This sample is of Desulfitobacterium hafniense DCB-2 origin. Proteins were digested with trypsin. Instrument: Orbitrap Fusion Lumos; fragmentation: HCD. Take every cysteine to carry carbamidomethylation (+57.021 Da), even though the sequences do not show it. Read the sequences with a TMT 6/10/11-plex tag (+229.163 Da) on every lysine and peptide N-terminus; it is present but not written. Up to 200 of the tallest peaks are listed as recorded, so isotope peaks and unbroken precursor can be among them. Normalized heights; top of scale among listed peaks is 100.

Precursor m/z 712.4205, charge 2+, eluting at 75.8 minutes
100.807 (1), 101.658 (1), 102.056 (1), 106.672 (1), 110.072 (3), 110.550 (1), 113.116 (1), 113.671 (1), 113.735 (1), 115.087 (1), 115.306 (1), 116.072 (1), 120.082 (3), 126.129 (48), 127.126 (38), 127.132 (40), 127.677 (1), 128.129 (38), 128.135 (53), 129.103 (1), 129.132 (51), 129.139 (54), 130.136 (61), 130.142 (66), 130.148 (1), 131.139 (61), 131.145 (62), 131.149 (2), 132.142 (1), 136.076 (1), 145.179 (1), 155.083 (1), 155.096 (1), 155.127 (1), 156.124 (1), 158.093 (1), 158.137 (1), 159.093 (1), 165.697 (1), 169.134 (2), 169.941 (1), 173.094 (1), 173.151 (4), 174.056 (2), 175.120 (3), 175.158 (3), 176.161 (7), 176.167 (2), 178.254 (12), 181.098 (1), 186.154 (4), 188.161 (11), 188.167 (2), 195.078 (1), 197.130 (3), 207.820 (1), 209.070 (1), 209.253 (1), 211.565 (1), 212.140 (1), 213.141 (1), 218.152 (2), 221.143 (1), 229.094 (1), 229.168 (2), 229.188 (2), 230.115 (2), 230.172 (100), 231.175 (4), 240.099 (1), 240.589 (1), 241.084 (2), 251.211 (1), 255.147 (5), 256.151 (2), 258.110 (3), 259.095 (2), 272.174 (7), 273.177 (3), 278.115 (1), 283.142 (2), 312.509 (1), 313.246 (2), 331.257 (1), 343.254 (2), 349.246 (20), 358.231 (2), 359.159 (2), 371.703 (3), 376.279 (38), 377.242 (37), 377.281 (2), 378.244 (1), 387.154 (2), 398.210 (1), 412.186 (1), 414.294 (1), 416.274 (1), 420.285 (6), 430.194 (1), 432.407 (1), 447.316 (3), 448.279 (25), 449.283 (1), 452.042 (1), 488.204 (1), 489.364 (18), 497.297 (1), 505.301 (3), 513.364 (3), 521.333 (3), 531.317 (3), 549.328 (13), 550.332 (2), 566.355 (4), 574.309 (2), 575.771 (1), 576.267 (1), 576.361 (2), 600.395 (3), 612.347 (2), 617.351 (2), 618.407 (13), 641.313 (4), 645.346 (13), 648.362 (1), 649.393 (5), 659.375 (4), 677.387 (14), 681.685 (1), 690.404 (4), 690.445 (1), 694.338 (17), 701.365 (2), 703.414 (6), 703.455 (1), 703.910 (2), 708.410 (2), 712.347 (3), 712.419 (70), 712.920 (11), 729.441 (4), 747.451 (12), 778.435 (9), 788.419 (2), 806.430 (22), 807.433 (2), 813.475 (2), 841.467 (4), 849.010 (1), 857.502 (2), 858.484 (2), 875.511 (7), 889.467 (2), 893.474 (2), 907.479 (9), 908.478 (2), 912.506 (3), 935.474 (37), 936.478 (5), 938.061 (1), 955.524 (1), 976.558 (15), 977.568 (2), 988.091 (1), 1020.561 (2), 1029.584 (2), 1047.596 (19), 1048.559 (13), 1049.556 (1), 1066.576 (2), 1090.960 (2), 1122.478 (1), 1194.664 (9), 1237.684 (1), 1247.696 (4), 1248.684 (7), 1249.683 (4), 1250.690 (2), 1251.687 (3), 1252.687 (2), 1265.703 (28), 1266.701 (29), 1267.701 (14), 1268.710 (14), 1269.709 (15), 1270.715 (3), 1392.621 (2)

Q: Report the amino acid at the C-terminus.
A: K (lysine).

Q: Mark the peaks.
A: 102.06 -> E immonium; 120.08 -> F immonium; 126.13 -> reporter; 127.13 -> reporter; 127.13 -> reporter; 128.13 -> reporter; 128.14 -> reporter; 129.13 -> reporter; 129.14 -> reporter; 130.14 -> reporter; 130.14 -> reporter; 130.15 -> reporter; 131.14 -> reporter; 131.15 -> reporter; 131.15 -> reporter; 132.14 -> reporter iso1; 155.08 -> int. AT-H2O; 173.09 -> int. AT; 230.12 -> int. TQ; 230.17 -> whole tag; 231.18 -> whole tag iso1; 240.10 -> int. QE-H2O; 241.08 -> int. EQ(+0.98)-H2O; 258.11 -> int. QE; 259.10 -> int. EQ(+0.98); 349.25 -> a1; 359.16 -> int. TQE; 376.28 -> y1; 377.24 -> b1; 377.28 -> y1 iso1; 378.24 -> b1 iso1; 387.15 -> int. QEQ(+0.98); 420.29 -> a2; 430.19 -> int. ATQE; 448.28 -> b2; 449.28 -> b2 iso1; 488.20 -> int. TQEQ(+0.98); 489.36 -> y2; 521.33 -> a3; 531.32 -> b3-H2O; 549.33 -> b3; 550.33 -> b3 iso1; 600.40 -> y3-H2O; 618.41 -> y3; 649.39 -> a4; 659.38 -> b4-H2O; 677.39 -> b4; 703.41 -> prec-H2O++; 703.91 -> prec-H2O++ iso1; 712.42 -> prec++; 712.92 -> prec++ iso1; 729.44 -> y4-H2O; 747.45 -> y4; 778.44 -> a5; 788.42 -> b5-H2O; 806.43 -> b5; 807.43 -> b5 iso1; 857.50 -> y5-H2O; 858.48 -> y5-NH3; 875.51 -> y5; 907.48 -> a6; 908.48 -> a6 iso1; 935.47 -> b6; 936.48 -> b6 iso1; 976.56 -> y6; 977.57 -> y6 iso1; 1020.56 -> a7; 1029.58 -> y7-H2O; 1047.60 -> y7; 1048.56 -> b7; 1049.56 -> b7 iso1

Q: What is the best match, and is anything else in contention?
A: FATQEQ(+0.98)IK
Reliability: 0.99

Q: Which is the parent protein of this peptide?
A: UspA domain protein (Dhaf_0870, B8FX47), residues 49 to 56.

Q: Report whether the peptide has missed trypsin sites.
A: It has none.

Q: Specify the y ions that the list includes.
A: y1, y2, y3, y4, y5, y6 and y7.

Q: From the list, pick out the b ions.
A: b1, b2, b3, b4, b5, b6 and b7.